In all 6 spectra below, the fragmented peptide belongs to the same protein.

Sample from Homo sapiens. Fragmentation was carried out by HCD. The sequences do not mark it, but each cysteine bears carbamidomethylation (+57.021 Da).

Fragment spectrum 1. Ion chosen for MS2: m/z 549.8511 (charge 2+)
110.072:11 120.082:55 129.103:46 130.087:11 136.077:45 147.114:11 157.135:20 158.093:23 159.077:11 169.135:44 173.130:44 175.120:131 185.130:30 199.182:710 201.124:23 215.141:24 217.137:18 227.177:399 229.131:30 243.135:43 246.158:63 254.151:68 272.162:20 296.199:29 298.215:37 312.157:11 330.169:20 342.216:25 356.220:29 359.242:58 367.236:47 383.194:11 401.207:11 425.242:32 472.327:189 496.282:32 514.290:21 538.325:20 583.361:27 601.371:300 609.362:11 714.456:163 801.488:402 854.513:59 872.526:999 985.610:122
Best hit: ILASIELLAR, 0.99
Assigned peaks:
  157.135 internal LA-CO
  158.093 y1-NH3+
  159.077 internal AS
  173.130 internal SI-CO
  175.120 y1+
  185.130 internal LA
  199.182 a2+
  201.124 internal SI
  215.141 internal IE-CO
  227.177 b2+
  229.131 y2-NH3+
  243.135 internal IE
  246.158 y2+
  254.151 internal LAS-H2O
  272.162 internal LAS
  298.215 b3+
  312.157 internal SIE-H2O
  330.169 internal SIE
  342.216 y3-NH3+
  356.220 internal IEL
  359.242 y3+
  367.236 b4-H2O+
  401.207 internal ASIE
  472.327 y4+
  583.361 y5-H2O+
  601.371 y5+
  609.362 b6-H2O+
  714.456 y6+
  801.488 y7+
  854.513 y8-H2O+
  872.526 y8+
  985.610 y9+

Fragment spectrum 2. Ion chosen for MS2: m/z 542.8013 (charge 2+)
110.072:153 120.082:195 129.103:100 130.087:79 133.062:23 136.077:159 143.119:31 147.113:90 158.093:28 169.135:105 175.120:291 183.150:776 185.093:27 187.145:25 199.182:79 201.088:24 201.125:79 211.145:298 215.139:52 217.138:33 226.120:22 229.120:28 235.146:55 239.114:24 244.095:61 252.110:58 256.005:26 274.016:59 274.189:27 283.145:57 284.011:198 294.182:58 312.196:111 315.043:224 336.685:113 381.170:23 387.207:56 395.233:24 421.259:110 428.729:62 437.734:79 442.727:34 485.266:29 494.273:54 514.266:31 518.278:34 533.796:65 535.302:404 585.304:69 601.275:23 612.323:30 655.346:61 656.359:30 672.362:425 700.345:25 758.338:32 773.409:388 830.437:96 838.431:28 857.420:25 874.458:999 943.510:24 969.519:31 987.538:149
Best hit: PLTTHNFVR, 0.99
Assigned peaks:
  110.072 imm H
  120.082 imm F
  158.093 y1-NH3+
  175.120 y1+
  183.150 a2+
  187.145 internal LT-CO
  211.145 b2+
  215.139 internal LT
  239.114 internal TH
  252.110 internal HN
  274.189 y2+
  294.182 b3-H2O+
  312.196 b3+
  336.685 y5++
  387.207 y6++
  395.233 b4-H2O+
  421.259 y3+
  428.729 y7-H2O++
  437.734 y7++
  485.266 y8-H2O++
  494.273 y8++
  518.278 y4-NH3+
  533.796 prec-H2O++
  535.302 y4+
  672.362 y5+
  773.409 y6+
  874.458 y7+
  987.538 y8+

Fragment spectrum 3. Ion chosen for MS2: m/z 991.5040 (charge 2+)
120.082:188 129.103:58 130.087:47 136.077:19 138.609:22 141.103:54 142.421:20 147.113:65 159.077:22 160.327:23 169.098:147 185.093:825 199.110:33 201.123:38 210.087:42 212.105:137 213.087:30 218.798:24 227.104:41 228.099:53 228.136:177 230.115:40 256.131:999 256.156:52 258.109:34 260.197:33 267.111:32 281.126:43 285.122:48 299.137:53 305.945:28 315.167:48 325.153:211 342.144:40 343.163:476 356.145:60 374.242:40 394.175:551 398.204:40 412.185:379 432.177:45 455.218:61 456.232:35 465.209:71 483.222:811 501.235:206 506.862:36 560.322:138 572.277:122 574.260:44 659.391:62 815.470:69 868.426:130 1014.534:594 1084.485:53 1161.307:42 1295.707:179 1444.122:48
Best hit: [Acetyl]-AAASSAADPAIPEEVWNIK, 0.99
Assigned peaks:
  129.103 y1-H2O+
  130.087 y1-NH3+
  141.103 internal PA-CO
  147.113 y1+
  159.077 internal AS
  169.098 internal PA
  185.093 b2+
  199.110 internal PE-CO
  212.105 internal AAS-H2O
  213.087 internal DP
  227.104 internal PE
  228.136 a3+
  230.115 internal AAS
  256.131 b3+
  258.109 internal AAD
  260.197 y2+
  315.167 a4+
  325.153 b4-H2O+
  343.163 b4+
  356.145 internal PEE
  374.242 y3+
  412.185 b5-H2O+
  455.218 internal PEEV
  483.222 b6-H2O+
  501.235 b6+
  560.322 y4+
  659.391 y5+
  1014.534 y8+
  1295.707 y11+

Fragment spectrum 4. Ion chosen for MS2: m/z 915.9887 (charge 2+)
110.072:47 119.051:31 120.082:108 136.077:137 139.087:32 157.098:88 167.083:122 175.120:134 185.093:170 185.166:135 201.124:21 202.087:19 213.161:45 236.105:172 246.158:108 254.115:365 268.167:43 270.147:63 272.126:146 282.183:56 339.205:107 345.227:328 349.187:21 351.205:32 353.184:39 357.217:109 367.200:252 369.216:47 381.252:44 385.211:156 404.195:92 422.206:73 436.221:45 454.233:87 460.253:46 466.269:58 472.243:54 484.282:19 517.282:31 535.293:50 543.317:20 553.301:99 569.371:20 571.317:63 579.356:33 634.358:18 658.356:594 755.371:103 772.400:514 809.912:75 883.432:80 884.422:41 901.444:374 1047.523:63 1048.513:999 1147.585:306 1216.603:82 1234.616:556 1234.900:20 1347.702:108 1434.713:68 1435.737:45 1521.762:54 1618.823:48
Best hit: VLPSSLSVFQ[Deamidated]NPTDVAR, 0.99
Assigned peaks:
  120.082 imm F
  157.098 internal PS-CO
  167.083 internal PS-H2O
  175.120 y1+
  185.093 internal PS
  185.166 a2+
  201.124 internal SL
  213.161 b2+
  246.158 y2+
  254.115 internal PSS-H2O
  272.126 internal PSS
  345.227 y3+
  385.211 internal LPSS
  460.253 y4+
  466.269 b5-H2O+
  472.243 internal PSSLS
  484.282 b5+
  579.356 b6-H2O+
  658.356 y6+
  755.371 y7-NH3+
  772.400 y7+
  809.912 y15++
  883.432 y8-H2O+
  884.422 y8-NH3+
  901.444 y8+
  1048.513 y9+
  1147.585 y10+
  1216.603 y11-H2O+
  1234.616 y11+
  1347.702 y12+
  1521.762 y14+
  1618.823 y15+

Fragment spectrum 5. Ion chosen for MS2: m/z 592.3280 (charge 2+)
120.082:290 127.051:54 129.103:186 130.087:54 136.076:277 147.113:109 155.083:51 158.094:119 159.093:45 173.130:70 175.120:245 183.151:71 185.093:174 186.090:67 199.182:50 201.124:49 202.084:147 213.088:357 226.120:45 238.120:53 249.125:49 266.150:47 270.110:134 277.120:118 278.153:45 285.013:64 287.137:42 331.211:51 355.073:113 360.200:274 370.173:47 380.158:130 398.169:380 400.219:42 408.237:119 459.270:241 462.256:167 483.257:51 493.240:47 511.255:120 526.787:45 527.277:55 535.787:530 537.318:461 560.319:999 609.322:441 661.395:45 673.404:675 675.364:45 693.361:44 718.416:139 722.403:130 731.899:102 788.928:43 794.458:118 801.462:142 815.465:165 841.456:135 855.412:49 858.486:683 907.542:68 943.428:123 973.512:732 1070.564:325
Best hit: IPDGQITVGQR, 0.99
Assigned peaks:
  158.094 y1-NH3+
  173.130 internal TV-CO
  175.120 y1+
  183.151 a2+
  185.093 internal PD-CO
  186.090 internal GQ
  201.124 internal TV
  213.088 internal PD
  270.110 internal PDG
  360.200 y3+
  398.169 internal PDGQ
  400.219 internal GQIT
  459.270 y4+
  483.257 a5+
  493.240 b5-H2O+
  511.255 b5+
  527.277 y10-NH3++
  535.787 y10++
  560.319 y5+
  673.404 y6+
  801.462 y7+
  841.456 y8-NH3+
  858.486 y8+
  973.512 y9+
  1070.564 y10+

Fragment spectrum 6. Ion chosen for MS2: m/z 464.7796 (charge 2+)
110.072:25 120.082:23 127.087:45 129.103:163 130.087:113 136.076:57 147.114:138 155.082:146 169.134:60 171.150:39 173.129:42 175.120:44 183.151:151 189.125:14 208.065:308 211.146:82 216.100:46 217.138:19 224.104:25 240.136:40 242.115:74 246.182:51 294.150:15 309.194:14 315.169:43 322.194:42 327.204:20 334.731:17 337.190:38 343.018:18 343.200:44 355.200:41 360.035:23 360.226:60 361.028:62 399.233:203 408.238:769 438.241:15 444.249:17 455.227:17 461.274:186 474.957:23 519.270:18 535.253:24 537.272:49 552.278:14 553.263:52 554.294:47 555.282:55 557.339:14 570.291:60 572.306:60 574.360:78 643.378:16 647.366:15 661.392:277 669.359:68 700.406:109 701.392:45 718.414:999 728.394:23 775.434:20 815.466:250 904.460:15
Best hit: LPGSLTNVK, 0.99
Assigned peaks:
  127.087 internal PG-CO
  129.103 y1-H2O+
  130.087 y1-NH3+
  147.114 y1+
  155.082 internal PG
  183.151 a2+
  211.146 b2+
  216.100 internal TN
  224.104 internal PGS-H2O
  242.115 internal PGS
  246.182 y2+
  315.169 internal TNV
  322.194 y6-H2O++
  327.204 a4+
  337.190 b4-H2O+
  343.200 y3-NH3+
  355.200 b4+
  360.226 y3+
  399.233 y8-H2O++
  408.238 y8++
  444.249 y4-NH3+
  461.274 y4+
  570.291 internal PGSLTN
  574.360 y5+
  643.378 y6-H2O+
  661.392 y6+
  700.406 y7-H2O+
  701.392 y7-NH3+
  718.414 y7+
  815.466 y8+

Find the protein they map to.
Serine/threonine-protein kinase B-raf (BRAF, P15056).

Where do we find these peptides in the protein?
AAASSAADPAIPEEVWNIK (33-51), VLPSSLSVFQNPTDVAR (130-146), PLTTHNFVR (231-239), LPGSLTNVK (406-414), IPDGQITVGQR (452-462), ILASIELLAR (710-719).

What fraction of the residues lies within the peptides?
10% coverage, from 75 of 766 residues.